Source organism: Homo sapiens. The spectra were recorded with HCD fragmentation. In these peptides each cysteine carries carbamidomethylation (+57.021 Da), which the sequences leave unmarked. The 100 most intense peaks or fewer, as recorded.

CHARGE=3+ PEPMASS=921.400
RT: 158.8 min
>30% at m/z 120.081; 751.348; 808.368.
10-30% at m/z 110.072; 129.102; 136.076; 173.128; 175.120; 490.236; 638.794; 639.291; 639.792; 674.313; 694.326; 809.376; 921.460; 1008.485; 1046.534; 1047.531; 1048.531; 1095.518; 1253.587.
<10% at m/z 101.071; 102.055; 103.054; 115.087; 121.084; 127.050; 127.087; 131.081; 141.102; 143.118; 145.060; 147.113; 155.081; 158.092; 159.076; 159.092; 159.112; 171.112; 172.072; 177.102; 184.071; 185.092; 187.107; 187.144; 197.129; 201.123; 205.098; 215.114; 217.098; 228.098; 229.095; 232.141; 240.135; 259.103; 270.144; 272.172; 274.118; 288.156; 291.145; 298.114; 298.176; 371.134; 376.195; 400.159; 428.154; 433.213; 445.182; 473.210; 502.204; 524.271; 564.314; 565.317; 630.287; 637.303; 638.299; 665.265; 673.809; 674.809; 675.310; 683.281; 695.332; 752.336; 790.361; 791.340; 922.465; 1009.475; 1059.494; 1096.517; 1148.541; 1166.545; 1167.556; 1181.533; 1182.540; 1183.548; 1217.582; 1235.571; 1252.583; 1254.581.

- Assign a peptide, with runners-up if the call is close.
  #1 GGGGSFGYSYGGGSGGGFSASSLGGGFGGGSRG | 99%

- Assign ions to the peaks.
  - y10, 808.368
- F immonium, 120.081
- y9, 751.348
- y6, 490.236
- Y immonium, 136.076
- y10 isotope, 809.376
- y13, 1095.518
- y12, 1008.485
- y8, 694.326
- internal SL-CO, 173.128
- y15, 1253.587
- y7, 637.303
- y13 isotope, 1096.517
- internal SL, 201.123
- y10-NH3, 791.340
- internal SA, 159.076
- b8-H2O, 665.265
- y15 isotope, 1254.581
- y14, 1166.545
- y2-NH3, 215.114
- internal SSL-H2O, 270.144
- internal LG, 171.112
- b6-H2O, 445.182
- y6-NH3, 473.210
- internal FG-CO, 177.102
- b7-H2O, 502.204
- y5, 433.213
- b5-H2O, 298.114
- internal LG-CO, 143.118
- internal GGGS, 259.103
- b8, 683.281
- b4, 229.095
- y4, 376.195
- y2, 232.141
- F immonium isotope, 121.084
- y10-H2O, 790.361
- b3, 172.072
- y8 isotope, 695.332
- internal FG, 205.098
- y14 isotope, 1167.556
- internal SSL, 288.156
- y14-H2O, 1148.541
- internal SA-CO, 131.081
- internal GS-H2O, 127.050
- y15-H2O, 1235.571
- internal GS, 145.060

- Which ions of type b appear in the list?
  b3, b4 and b8.